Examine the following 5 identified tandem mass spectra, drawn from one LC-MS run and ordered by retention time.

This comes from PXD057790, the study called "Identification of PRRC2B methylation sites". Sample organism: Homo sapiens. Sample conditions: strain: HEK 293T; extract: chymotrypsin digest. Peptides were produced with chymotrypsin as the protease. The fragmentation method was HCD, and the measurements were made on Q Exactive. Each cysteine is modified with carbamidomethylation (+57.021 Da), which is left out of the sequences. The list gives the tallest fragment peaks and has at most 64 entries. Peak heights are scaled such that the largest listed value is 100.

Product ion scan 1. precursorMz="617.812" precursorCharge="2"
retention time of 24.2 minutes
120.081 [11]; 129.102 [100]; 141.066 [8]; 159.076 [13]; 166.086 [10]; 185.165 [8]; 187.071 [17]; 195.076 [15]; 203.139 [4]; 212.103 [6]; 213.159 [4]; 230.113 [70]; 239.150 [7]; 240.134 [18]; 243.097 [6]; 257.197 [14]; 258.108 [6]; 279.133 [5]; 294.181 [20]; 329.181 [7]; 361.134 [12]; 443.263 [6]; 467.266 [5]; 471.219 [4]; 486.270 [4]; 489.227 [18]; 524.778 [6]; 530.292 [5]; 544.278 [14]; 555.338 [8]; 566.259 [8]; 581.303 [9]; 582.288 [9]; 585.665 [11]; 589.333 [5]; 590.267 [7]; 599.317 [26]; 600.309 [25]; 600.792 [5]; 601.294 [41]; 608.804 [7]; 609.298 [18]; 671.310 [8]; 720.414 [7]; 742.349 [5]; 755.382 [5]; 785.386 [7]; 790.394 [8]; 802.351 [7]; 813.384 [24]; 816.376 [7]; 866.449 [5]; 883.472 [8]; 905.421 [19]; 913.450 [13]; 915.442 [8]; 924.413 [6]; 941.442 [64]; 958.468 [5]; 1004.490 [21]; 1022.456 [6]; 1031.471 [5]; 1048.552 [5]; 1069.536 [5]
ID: GEDNVRAAQKF
ID confidence: 0.99
Calculated mass: 1233.6102 Da; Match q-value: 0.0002; Organism: Homo sapiens
What each peak is:
120.081 [11] <F immonium>; 129.102 [100] <?>; 141.066 [8] <?>; 159.076 [13] <a2+>; 166.086 [10] <y1+>; 185.165 [8] <?>; 187.071 [17] <b2+>; 195.076 [15] <?>; 203.139 [4] <?>; 212.103 [6] <?>; 213.159 [4] <?>; 230.113 [70] <?>; 239.150 [7] <?>; 240.134 [18] <?>; 243.097 [6] <?>; 257.197 [14] <?>; 258.108 [6] <?>; 279.133 [5] <?>; 294.181 [20] <y2+>; 329.181 [7] <?>; 361.134 [12] <?>; 443.263 [6] <?>; 467.266 [5] <y8++>; 471.219 [4] <?>; 486.270 [4] <?>; 489.227 [18] <?>; 524.778 [6] <y9++>; 530.292 [5] <?>; 544.278 [14] <?>; 555.338 [8] <?>; 566.259 [8] <?>; 581.303 [9] <?>; 582.288 [9] <?>; 585.665 [11] <?>; 589.333 [5] <?>; 590.267 [7] <?>; 599.317 [26] <?>; 600.309 [25] <?>; 600.792 [5] <?>; 601.294 [41] <?>; 608.804 [7] <parent-H2O++>; 609.298 [18] <parent-NH3++>; 671.310 [8] <b6+>; 720.414 [7] <y6+>; 742.349 [5] <b7+>; 755.382 [5] <?>; 785.386 [7] <a8+>; 790.394 [8] <?>; 802.351 [7] <?>; 813.384 [24] <b8+>; 816.376 [7] <?>; 866.449 [5] <?>; 883.472 [8] <?>; 905.421 [19] <?>; 913.450 [13] <a9+>; 915.442 [8] <?>; 924.413 [6] <b9-NH3+>; 941.442 [64] <b9+>; 958.468 [5] <?>; 1004.490 [21] <?>; 1022.456 [6] <?>; 1031.471 [5] <?>; 1048.552 [5] <y9+>; 1069.536 [5] <b10+>

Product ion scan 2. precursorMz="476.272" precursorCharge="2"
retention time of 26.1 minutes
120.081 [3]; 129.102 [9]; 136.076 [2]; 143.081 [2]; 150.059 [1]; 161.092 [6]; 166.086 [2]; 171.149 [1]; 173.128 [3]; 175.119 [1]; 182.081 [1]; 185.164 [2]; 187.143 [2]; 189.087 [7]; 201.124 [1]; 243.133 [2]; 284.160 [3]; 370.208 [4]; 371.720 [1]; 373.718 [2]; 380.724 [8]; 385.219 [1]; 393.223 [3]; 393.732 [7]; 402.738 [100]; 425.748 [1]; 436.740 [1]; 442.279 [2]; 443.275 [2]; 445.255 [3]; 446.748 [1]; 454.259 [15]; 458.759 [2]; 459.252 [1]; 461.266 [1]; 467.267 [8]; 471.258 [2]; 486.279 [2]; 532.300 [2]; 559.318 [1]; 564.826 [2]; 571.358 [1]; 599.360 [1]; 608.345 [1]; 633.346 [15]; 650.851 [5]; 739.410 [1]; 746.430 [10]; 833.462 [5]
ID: TSITRARF
ID confidence: 0.99
Calculated mass: 950.5298 Da; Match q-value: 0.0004
What each peak is:
120.081 [3] <F immonium>; 129.102 [9] <?>; 136.076 [2] <?>; 143.081 [2] <?>; 150.059 [1] <?>; 161.092 [6] <a2+>; 166.086 [2] <y1+>; 171.149 [1] <?>; 173.128 [3] <?>; 175.119 [1] <?>; 182.081 [1] <?>; 185.164 [2] <?>; 187.143 [2] <?>; 189.087 [7] <b2+>; 201.124 [1] <?>; 243.133 [2] <?>; 284.160 [3] <b3-H2O+>; 370.208 [4] <?>; 371.720 [1] <?>; 373.718 [2] <y6-NH3++>; 380.724 [8] <?>; 385.219 [1] <b7-NH3++>; 393.223 [3] <y3+>; 393.732 [7] <b7++>; 402.738 [100] <?>; 425.748 [1] <y7++>; 436.740 [1] <?>; 442.279 [2] <int. ITRA>; 443.275 [2] <?>; 445.255 [3] <?>; 446.748 [1] <?>; 454.259 [15] <?>; 458.759 [2] <?>; 459.252 [1] <?>; 461.266 [1] <?>; 467.267 [8] <parent-H2O++>; 471.258 [2] <?>; 486.279 [2] <?>; 532.300 [2] <y4-NH3+>; 559.318 [1] <b5+>; 564.826 [2] <?>; 571.358 [1] <?>; 599.360 [1] <?>; 608.345 [1] <?>; 633.346 [15] <y5-NH3+>; 650.851 [5] <?>; 739.410 [1] <?>; 746.430 [10] <y6-NH3+>; 833.462 [5] <y7-NH3+>

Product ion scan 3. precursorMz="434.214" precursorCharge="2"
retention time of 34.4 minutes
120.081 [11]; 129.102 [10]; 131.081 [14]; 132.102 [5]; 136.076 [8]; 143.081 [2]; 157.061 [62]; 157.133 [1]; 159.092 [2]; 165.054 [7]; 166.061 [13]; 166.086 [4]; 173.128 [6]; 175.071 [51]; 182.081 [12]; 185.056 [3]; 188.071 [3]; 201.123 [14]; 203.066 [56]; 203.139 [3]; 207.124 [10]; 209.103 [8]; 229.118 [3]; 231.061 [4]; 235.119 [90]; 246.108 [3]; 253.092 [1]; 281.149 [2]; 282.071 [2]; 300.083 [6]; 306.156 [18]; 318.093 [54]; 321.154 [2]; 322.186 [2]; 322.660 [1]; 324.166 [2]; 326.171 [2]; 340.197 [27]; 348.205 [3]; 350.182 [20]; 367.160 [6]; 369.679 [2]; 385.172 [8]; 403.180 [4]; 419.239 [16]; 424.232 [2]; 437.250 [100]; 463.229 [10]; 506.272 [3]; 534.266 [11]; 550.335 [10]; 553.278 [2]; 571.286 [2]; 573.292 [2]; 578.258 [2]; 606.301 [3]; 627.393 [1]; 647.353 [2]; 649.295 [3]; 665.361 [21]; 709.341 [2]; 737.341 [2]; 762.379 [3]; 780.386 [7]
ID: SDDIPHAL
ID confidence: 0.99
Calculated mass: 866.4134 Da; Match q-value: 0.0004; Organism: Homo sapiens
What each peak is:
120.081 [11] <?>; 129.102 [10] <?>; 131.081 [14] <?>; 132.102 [5] <y1+>; 136.076 [8] <?>; 143.081 [2] <?>; 157.061 [62] <?>; 157.133 [1] <?>; 159.092 [2] <?>; 165.054 [7] <?>; 166.061 [13] <?>; 166.086 [4] <?>; 173.128 [6] <?>; 175.071 [51] <a2+>; 182.081 [12] <?>; 185.056 [3] <b2-H2O+>; 188.071 [3] <?>; 201.123 [14] <int. DI-CO>; 203.066 [56] <b2+>; 203.139 [3] <y2+>; 207.124 [10] <int. PH-CO>; 209.103 [8] <int. HA>; 229.118 [3] <int. DI>; 231.061 [4] <int. DD>; 235.119 [90] <int. PH>; 246.108 [3] <?>; 253.092 [1] <?>; 281.149 [2] <?>; 282.071 [2] <?>; 300.083 [6] <b3-H2O+>; 306.156 [18] <int. PHA>; 318.093 [54] <b3+>; 321.154 [2] <?>; 322.186 [2] <y3-H2O+>; 322.660 [1] <?>; 324.166 [2] <?>; 326.171 [2] <int. DIP>; 340.197 [27] <y3+>; 348.205 [3] <int. IPH>; 350.182 [20] <?>; 367.160 [6] <?>; 369.679 [2] <?>; 385.172 [8] <?>; 403.180 [4] <?>; 419.239 [16] <y4-H2O+>; 424.232 [2] <?>; 437.250 [100] <y4+>; 463.229 [10] <int. DIPH>; 506.272 [3] <?>; 534.266 [11] <?>; 550.335 [10] <y5+>; 553.278 [2] <?>; 571.286 [2] <?>; 573.292 [2] <?>; 578.258 [2] <?>; 606.301 [3] <?>; 627.393 [1] <?>; 647.353 [2] <y6-H2O+>; 649.295 [3] <?>; 665.361 [21] <y6+>; 709.341 [2] <?>; 737.341 [2] <?>; 762.379 [3] <y7-H2O+>; 780.386 [7] <y7+>

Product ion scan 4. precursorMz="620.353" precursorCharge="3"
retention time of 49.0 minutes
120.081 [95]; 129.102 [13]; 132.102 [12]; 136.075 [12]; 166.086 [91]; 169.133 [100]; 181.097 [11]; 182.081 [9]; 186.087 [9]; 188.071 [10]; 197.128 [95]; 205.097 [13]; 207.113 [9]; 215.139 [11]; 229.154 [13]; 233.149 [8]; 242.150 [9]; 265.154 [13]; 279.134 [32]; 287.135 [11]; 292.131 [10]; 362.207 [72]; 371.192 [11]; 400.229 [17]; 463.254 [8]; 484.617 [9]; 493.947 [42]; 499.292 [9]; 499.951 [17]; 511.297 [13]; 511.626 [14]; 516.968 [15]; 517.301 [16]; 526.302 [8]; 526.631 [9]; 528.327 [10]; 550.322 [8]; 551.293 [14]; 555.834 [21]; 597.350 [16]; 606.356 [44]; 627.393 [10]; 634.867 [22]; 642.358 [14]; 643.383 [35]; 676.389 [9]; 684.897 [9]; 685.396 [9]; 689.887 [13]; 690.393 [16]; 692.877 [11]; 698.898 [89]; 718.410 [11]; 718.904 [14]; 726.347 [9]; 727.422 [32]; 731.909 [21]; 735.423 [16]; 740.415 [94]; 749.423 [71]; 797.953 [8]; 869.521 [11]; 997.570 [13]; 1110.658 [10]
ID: TRAAKVLEQLTGQTPVF
ID confidence: 0.99
Calculated mass: 1858.0312 Da; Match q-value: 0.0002; Organism: Homo sapiens
What each peak is:
120.081 [95] <F immonium>; 129.102 [13] <?>; 132.102 [12] <?>; 136.075 [12] <?>; 166.086 [91] <y1+>; 169.133 [100] <int. PV-CO>; 181.097 [11] <?>; 182.081 [9] <?>; 186.087 [9] <int. GQ>; 188.071 [10] <?>; 197.128 [95] <int. PV>; 205.097 [13] <?>; 207.113 [9] <?>; 215.139 [11] <int. LT>; 229.154 [13] <?>; 233.149 [8] <?>; 242.150 [9] <int. QL>; 265.154 [13] <y2+>; 279.134 [32] <?>; 287.135 [11] <int. TGQ>; 292.131 [10] <?>; 362.207 [72] <y3+>; 371.192 [11] <int. LEQ>; 400.229 [17] <b4+>; 463.254 [8] <y4+>; 484.617 [9] <?>; 493.947 [42] <?>; 499.292 [9] <b9++>; 499.951 [17] <?>; 511.297 [13] <b5-NH3+>; 511.626 [14] <?>; 516.968 [15] <?>; 517.301 [16] <?>; 526.302 [8] <?>; 526.631 [9] <?>; 528.327 [10] <b5+>; 550.322 [8] <?>; 551.293 [14] <?>; 555.834 [21] <b10++>; 597.350 [16] <b11-H2O++>; 606.356 [44] <b11++>; 627.393 [10] <b6+>; 634.867 [22] <b12++>; 642.358 [14] <?>; 643.383 [35] <?>; 676.389 [9] <?>; 684.897 [9] <?>; 685.396 [9] <?>; 689.887 [13] <b13-H2O++>; 690.393 [16] <b13-NH3++>; 692.877 [11] <?>; 698.898 [89] <b13++>; 718.410 [11] <?>; 718.904 [14] <?>; 726.347 [9] <?>; 727.422 [32] <?>; 731.909 [21] <?>; 735.423 [16] <?>; 740.415 [94] <b14-H2O++>; 749.423 [71] <b14++>; 797.953 [8] <b15++>; 869.521 [11] <b8+>; 997.570 [13] <b9+>; 1110.658 [10] <b10+>

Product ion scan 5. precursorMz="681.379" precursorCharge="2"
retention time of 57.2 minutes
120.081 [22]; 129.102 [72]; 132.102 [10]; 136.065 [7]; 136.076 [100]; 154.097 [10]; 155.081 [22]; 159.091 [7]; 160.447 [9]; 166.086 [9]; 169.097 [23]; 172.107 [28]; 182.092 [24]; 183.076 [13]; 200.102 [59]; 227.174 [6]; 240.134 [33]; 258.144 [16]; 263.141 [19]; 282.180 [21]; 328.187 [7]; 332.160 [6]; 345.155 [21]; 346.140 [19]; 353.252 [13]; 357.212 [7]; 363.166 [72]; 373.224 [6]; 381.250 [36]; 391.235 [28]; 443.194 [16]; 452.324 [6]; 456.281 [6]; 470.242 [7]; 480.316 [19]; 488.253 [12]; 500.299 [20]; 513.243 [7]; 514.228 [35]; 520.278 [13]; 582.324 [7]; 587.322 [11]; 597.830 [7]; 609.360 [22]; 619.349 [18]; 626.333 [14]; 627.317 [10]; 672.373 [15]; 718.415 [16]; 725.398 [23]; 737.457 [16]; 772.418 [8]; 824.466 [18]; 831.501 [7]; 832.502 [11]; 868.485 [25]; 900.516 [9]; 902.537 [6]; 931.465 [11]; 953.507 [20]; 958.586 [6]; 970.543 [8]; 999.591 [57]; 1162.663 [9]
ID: QAYPALVVEKML
ID confidence: 0.99
Calculated mass: 1360.7425 Da; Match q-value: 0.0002; Organism: Homo sapiens
What each peak is:
120.081 [22] <?>; 129.102 [72] <?>; 132.102 [10] <y1+>; 136.065 [7] <?>; 136.076 [100] <Y immonium>; 154.097 [10] <?>; 155.081 [22] <?>; 159.091 [7] <?>; 160.447 [9] <?>; 166.086 [9] <?>; 169.097 [23] <int. PA>; 172.107 [28] <a2+>; 182.092 [24] <b2-H2O+>; 183.076 [13] <b2-NH3+>; 200.102 [59] <b2+>; 227.174 [6] <?>; 240.134 [33] <int. EK-H2O>; 258.144 [16] <int. EK>; 263.141 [19] <y2+>; 282.180 [21] <int. PAL>; 328.187 [7] <int. VVE>; 332.160 [6] <int. AYP>; 345.155 [21] <b3-H2O+>; 346.140 [19] <b3-NH3+>; 353.252 [13] <?>; 357.212 [7] <int. VEK>; 363.166 [72] <b3+>; 373.224 [6] <y3-H2O+>; 381.250 [36] <int. PALV>; 391.235 [28] <y3+>; 443.194 [16] <b4-NH3+>; 452.324 [6] <?>; 456.281 [6] <int. VVEK>; 470.242 [7] <?>; 480.316 [19] <int. PALVV>; 488.253 [12] <int. VEKM>; 500.299 [20] <y9++>; 513.243 [7] <b5-H2O+>; 514.228 [35] <b5-NH3+>; 520.278 [13] <y4+>; 582.324 [7] <?>; 587.322 [11] <?>; 597.830 [7] <?>; 609.360 [22] <int. PALVVE>; 619.349 [18] <y5+>; 626.333 [14] <b6-H2O+>; 627.317 [10] <b6-NH3+>; 672.373 [15] <parent-H2O++>; 718.415 [16] <y6+>; 725.398 [23] <b7-H2O+>; 737.457 [16] <?>; 772.418 [8] <?>; 824.466 [18] <b8-H2O+>; 831.501 [7] <y7+>; 832.502 [11] <?>; 868.485 [25] <?>; 900.516 [9] <?>; 902.537 [6] <y8+>; 931.465 [11] <?>; 953.507 [20] <b9-H2O+>; 958.586 [6] <?>; 970.543 [8] <?>; 999.591 [57] <y9+>; 1162.663 [9] <y10+>